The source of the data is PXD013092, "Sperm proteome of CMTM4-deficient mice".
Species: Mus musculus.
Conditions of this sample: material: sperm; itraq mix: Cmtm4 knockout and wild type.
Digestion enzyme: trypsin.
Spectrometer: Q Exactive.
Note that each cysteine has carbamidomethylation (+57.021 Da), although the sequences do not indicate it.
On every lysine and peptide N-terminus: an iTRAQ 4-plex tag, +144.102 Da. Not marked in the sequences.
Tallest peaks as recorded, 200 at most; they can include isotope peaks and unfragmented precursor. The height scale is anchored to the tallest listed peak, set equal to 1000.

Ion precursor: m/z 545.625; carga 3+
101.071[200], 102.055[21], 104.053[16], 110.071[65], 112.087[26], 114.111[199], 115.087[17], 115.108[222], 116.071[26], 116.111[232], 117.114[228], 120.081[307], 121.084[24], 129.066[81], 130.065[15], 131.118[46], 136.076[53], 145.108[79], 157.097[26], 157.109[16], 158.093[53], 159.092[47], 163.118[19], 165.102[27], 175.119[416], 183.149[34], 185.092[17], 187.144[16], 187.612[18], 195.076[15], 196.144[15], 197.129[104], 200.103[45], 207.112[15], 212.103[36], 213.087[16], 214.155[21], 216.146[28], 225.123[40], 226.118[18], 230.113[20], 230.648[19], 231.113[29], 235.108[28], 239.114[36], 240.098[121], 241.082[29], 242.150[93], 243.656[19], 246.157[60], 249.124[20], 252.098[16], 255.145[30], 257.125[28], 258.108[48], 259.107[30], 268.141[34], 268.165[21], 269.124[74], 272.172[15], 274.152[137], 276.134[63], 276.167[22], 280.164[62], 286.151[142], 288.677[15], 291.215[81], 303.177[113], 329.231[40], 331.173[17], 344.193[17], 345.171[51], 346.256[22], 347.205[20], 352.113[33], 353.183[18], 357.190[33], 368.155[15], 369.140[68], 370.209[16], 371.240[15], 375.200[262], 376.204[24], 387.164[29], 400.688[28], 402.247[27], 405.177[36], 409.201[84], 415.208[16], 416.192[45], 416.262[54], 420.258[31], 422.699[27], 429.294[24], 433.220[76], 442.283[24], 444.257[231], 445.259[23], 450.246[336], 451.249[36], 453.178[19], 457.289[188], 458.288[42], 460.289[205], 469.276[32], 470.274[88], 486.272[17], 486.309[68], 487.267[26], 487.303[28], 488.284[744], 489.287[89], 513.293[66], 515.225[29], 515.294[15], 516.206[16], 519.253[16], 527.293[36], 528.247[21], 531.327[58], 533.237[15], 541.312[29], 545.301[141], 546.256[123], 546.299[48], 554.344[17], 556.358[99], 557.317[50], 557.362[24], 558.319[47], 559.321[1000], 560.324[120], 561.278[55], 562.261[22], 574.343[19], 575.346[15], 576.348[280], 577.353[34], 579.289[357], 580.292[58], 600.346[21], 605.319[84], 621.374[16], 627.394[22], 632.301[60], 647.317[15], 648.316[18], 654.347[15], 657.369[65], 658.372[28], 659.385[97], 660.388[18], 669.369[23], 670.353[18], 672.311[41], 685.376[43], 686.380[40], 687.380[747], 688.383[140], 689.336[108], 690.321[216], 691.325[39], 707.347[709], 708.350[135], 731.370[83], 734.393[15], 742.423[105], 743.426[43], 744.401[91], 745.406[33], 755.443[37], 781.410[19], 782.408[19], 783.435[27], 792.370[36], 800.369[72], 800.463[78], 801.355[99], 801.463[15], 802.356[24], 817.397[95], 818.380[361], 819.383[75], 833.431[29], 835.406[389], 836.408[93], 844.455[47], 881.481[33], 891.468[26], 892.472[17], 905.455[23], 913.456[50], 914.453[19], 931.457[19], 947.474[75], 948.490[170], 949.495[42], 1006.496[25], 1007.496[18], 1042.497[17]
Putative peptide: ETLAQLQQEFQR
Certainty: 99%
Modified residues: only the fixed ones | Explained intensity: 67% | Bond coverage: 11 of 11 | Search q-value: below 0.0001 | Stretches of unproven order: none
Peak annotations: 101.071 (imm(Q)), 102.055 (imm(E)), 112.087 (imm(R-NH3)), 114.111 (reporter), 115.108 (reporter), 116.111 (reporter), 117.114 (reporter), 120.081 (imm(F)), 121.084 (imm(F) 13C), 145.108 (whole tag), 157.109 (y(1)-H2O), 158.093 (y(1)-NH3), 175.119 (y(1)), 200.103 (internal-AQ), 214.155 (internal-QL-CO), 230.113 (internal-QE-CO), 240.098 (internal-QE-H2O), 242.150 (internal-QL), 246.157 (a(1)), 257.125 (internal-QQ), 258.108 (internal-QE), 274.152 (b(1)), 276.134 (internal-FQ), 286.151 (y(2)-NH3), 303.177 (y(2)), 345.171 (y(5)-H2O^2), 347.205 (a(2)), 357.190 (b(2)-H2O), 370.209 (internal-QLQ), 375.200 (b(2)), 376.204 (b(2) 13C), 387.164 (internal-QEF-H2O), 405.177 (internal-QEF), 409.201 (y(6)-H2O^2), 433.220 (y(3)-NH3), 450.246 (y(3)), 451.249 (y(3) 13C), 460.289 (a(3)), 470.274 (b(3)-H2O), 488.284 (b(3)), 489.287 (b(3) 13C), 531.327 (a(4)), 533.237 (internal-QQEF), 541.312 (b(4)-H2O), 559.321 (b(4)), 560.324 (b(4) 13C), 561.278 (y(4)-H2O), 562.261 (y(4)-NH3), 579.289 (y(4)), 580.292 (y(4) 13C), 659.385 (a(5)), 660.388 (a(5) 13C), 669.369 (b(5)-H2O), 670.353 (b(5)-NH3), 687.380 (b(5)), 688.383 (b(5) 13C), 689.336 (y(5)-H2O), 690.321 (y(5)-NH3), 691.325 (y(5)-NH3 13C), 707.347 (y(5)), 708.350 (y(5) 13C), 783.435 (b(6)-NH3), 800.463 (b(6)), 801.463 (b(6) 13C), 817.397 (y(6)-H2O), 818.380 (y(6)-NH3), 819.383 (y(6)-NH3 13C), 835.406 (y(6)), 836.408 (y(6) 13C), 931.457 (y(7)-NH3), 948.490 (y(7)), 949.495 (y(7) 13C)